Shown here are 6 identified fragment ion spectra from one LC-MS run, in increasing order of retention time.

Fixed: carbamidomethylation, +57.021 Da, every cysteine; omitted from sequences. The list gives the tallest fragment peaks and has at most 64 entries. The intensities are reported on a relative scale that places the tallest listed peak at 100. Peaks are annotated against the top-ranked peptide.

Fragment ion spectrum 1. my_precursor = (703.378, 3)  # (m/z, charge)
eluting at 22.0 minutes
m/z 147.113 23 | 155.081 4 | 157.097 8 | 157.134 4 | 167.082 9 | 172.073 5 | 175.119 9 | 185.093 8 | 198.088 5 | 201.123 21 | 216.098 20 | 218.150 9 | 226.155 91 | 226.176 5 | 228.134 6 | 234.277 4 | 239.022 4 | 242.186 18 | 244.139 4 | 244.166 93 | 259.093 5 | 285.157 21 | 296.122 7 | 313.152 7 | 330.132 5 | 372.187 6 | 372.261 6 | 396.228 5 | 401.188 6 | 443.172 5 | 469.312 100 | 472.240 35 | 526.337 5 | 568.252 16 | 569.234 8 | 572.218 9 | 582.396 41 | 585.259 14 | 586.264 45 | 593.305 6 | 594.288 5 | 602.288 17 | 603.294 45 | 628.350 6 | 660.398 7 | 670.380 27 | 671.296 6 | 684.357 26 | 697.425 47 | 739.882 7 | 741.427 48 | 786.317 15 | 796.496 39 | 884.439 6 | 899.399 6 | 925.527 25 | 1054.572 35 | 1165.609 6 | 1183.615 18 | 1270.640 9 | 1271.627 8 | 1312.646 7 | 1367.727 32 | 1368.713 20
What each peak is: {"147.11": "y1", "157.10": "PS-CO internal", "167.08": "PS-H2O internal", "172.07": "NG internal", "185.09": "PS internal", "198.09": "SQ-H2O internal", "201.12": "LS internal", "216.10": "SQ internal", "226.16": "y2-H2O", "242.19": "b2", "244.17": "y2", "259.09": "EE internal", "285.16": "NGL internal", "313.15": "SQP internal", "372.19": "NGLS internal", "372.26": "y3", "396.23": "b4-NH3", "469.31": "y4", "526.34": "b5", "572.22": "PSEEE internal", "582.40": "y5", "684.36": "y12++", "697.43": "y6", "739.88": "y13-NH3++", "741.43": "b7", "796.50": "y7", "925.53": "b9", "1054.57": "b10", "1165.61": "y10-H2O", "1183.62": "b11", "1270.64": "y11", "1312.65": "b12", "1367.73": "y12"}
Ranked matches:
- LKNGLSQPSEEEVDIPKPK - 0.99
Modified residues: none

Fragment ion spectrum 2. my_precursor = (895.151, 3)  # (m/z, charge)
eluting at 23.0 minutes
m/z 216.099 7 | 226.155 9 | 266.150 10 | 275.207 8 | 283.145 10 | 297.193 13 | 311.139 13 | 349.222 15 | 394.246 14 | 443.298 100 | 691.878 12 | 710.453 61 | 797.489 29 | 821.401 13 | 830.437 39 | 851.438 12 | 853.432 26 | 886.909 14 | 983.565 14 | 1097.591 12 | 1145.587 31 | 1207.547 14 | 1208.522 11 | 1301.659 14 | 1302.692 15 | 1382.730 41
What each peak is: {"216.10": "QS internal", "226.16": "b2", "266.15": "PPA internal", "275.21": "y2", "297.19": "PAK internal", "394.25": "b4", "443.30": "y4", "691.88": "y13++", "710.45": "y7", "797.49": "y8", "983.57": "y9", "1097.59": "y10", "1145.59": "y22++", "1301.66": "b13", "1382.73": "y13"}
Ranked matches:
- KPPAPPSPVQSQSPSTNWSPAVPAKK - 0.90
Modified residues: none

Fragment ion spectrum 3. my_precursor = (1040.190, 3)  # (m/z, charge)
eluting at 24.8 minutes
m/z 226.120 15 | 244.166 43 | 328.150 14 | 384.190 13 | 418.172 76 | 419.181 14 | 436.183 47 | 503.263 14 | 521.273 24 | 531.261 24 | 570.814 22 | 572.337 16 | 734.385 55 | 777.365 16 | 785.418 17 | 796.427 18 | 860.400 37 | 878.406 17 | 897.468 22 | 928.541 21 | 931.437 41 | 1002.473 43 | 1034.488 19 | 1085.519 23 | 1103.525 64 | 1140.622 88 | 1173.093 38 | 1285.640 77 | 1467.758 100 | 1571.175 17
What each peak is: {"226.12": "PQ internal", "244.17": "y2", "328.15": "PTE internal", "418.17": "b4-H2O", "436.18": "b4", "570.81": "y10++", "572.34": "y5", "734.39": "y13++", "928.54": "y8", "1140.62": "y10", "1173.09": "y23++", "1285.64": "y25++", "1467.76": "y13"}
Ranked matches:
- FSNSIPQPHAGNSAAATPTEPDLKDQVTPK - 0.90
Modified residues: none

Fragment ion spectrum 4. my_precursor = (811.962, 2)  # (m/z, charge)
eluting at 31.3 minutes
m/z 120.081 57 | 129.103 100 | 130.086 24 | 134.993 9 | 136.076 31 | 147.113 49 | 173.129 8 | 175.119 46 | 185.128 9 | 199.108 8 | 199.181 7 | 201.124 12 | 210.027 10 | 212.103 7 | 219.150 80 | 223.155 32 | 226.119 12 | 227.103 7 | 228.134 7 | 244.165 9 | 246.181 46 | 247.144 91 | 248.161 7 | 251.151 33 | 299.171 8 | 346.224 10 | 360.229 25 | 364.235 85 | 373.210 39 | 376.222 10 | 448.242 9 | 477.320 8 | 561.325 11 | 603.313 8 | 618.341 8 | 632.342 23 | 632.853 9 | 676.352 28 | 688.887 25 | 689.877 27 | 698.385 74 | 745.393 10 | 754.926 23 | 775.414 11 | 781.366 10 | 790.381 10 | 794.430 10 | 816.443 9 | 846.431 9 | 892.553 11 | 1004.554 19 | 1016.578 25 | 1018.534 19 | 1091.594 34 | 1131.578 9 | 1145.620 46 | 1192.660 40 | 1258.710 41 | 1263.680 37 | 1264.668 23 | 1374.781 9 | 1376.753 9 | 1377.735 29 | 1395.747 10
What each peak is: {"120.08": "imm. F", "129.10": "y1-H2O", "130.09": "y1-NH3", "147.11": "y1", "173.13": "IS-CO internal", "185.13": "IA internal", "201.12": "IS internal", "219.15": "a2", "246.18": "y2", "247.14": "b2", "360.23": "b3", "373.21": "IATS internal", "448.24": "y4", "561.33": "y5", "632.34": "y12++", "676.35": "y6", "688.89": "y13++", "775.41": "y7", "1004.55": "y9", "1091.59": "y10", "1263.68": "y12", "1376.75": "y13", "1377.74": "b13"}
Ranked matches:
- FVIATSTKVDISDVK - 0.99
Modified residues: none

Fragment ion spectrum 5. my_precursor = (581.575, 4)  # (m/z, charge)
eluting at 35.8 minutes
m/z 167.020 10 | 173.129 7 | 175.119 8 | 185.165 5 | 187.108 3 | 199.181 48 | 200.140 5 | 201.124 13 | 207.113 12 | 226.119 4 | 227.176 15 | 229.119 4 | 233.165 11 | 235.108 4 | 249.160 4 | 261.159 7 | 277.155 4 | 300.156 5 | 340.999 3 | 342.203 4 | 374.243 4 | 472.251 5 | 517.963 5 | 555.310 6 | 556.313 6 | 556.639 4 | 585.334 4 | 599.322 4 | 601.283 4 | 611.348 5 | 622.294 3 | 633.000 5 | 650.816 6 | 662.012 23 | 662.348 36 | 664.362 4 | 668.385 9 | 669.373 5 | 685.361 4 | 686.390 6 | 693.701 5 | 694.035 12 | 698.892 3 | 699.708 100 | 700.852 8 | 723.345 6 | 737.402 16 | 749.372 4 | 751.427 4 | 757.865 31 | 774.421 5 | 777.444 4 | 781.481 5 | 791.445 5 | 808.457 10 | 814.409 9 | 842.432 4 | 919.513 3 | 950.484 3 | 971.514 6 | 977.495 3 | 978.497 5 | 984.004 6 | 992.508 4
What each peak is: {"173.13": "LS-CO internal", "175.12": "y1", "199.18": "a2", "201.12": "LS internal", "227.18": "b2", "249.16": "YI-CO internal", "277.16": "YI internal", "517.96": "y12+++", "556.31": "y13+++", "599.32": "y14+++", "633.00": "y15+++", "662.01": "y16+++", "662.35": "y16+++ isotope", "699.71": "y17+++", "737.40": "y18+++", "774.42": "y6-NH3", "791.45": "y6", "919.51": "y7", "984.00": "y16-NH3++", "992.51": "y16++"}
Ranked matches:
- IILSTEDRYIVTQYSLRPR - 0.98
Modified residues: none

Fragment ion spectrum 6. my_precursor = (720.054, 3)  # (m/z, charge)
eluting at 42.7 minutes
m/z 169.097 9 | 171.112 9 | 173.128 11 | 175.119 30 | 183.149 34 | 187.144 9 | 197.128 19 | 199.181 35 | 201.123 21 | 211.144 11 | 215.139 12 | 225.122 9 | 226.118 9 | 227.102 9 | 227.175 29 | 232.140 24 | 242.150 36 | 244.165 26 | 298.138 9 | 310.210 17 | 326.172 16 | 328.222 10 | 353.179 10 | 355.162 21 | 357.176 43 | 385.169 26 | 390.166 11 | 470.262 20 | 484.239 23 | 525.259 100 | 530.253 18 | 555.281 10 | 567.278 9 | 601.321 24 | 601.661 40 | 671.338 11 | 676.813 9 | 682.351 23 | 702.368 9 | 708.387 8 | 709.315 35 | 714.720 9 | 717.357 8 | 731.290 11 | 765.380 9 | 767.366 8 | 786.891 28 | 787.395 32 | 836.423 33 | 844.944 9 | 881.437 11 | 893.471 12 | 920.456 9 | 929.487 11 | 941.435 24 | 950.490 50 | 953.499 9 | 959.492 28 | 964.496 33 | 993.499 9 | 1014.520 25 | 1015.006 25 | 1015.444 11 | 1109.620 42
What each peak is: {"175.12": "y1", "225.12": "b2-NH3", "232.14": "y2", "242.15": "b2", "357.18": "b3", "470.26": "b4", "525.26": "y9++", "682.35": "y18+++", "708.39": "b7-NH3", "786.89": "y14-NH3++", "787.40": "y14-NH3++ isotope", "836.42": "y15-NH3++", "844.94": "y15++", "950.49": "y17-NH3++", "1014.52": "y18-NH3++", "1109.62": "b10"}
Ranked matches:
- IQDIVGVLRDFGAQREEGR - 0.90
Modified residues: none

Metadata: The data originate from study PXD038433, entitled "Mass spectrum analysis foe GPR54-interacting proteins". The sample was obtained from Mus musculus. Sample conditions: strain: RAW264.7; material: macrophage cell line whole-cell lysate; time: 20 minutes; extract: anti-Gpr54 immunoprecipitation, on-bead tryptic digest. Peptides were produced with trypsin as the protease. Instrument: Q Exactive (fragmentation by HCD).